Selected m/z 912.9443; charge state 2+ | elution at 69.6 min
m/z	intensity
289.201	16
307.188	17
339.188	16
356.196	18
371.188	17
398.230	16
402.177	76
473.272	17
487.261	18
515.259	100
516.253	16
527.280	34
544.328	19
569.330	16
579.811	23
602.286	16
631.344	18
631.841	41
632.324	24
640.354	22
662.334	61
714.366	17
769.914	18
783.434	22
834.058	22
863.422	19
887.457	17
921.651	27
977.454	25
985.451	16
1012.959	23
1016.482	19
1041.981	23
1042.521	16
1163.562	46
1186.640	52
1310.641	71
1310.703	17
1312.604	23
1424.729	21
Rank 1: (cam)-AC(cam)LIFFDEIDAIGGAR, probability 40%
Labelled peaks:
* 473.272 = y_5
* 544.328 = y_6
* 1016.482 = y_10
* 1163.562 = y_11
* 1310.641 = y_12
* 402.177 = b_3
* 515.259 = b_4
* 662.334 = b_5

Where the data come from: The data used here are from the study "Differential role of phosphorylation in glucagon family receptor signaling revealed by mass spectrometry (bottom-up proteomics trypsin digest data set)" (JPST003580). Taxon: Homo sapiens. Experimental condition: strain: FreeStyle 293-F; material: cells; treatment: vehicle (DMSO); time: 10 min. The protein sample was treated with trypsin for digestion.